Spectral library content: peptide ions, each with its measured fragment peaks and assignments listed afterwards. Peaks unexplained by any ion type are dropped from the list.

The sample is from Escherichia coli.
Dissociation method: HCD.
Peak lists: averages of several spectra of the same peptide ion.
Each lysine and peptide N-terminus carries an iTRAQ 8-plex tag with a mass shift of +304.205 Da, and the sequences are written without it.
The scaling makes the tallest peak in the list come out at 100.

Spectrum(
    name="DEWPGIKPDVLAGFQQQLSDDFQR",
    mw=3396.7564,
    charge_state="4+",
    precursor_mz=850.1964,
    mzs=np.array([101.07,129.07,159.09,175.12,177.10,205.10,213.09,257.13,276.14,286.15,303.18,305.21,312.16,318.10,420.24,450.25,549.28,565.28,680.31,700.47,707.37,717.92,735.36,767.34,823.96,873.49,880.42,889.44,930.03,965.55,991.46,994.06,1002.53,1008.48,1067.60,1119.52,1131.62,1136.54]),
    intensities=np.array([63,24,26,49,28,13,35,26,23,12,11,22,29,11,62,55,55,39,26,16,20,99,58,100,56,33,71,16,25,21,20,36,18,33,12,16,13,21]),
    assignment=["imm(Q)","AG internal","imm(W)","y1+","GF-CO internal","GF internal","PD internal","QQ internal","FQ internal","y2-NH3+","y2+","cleaved tag","PDV internal","SDD internal","b1+","y3+","b2+","y4+","y5+","PGIK internal","a3+","b7++","b3+","y6+","b9++","b10++","y7+","b5+","b11++","b12++","y8-NH3+","b13++","b6+","y8+","b14++","y9-NH3+","b15++","y9+"]
)
Estimated probability: 99%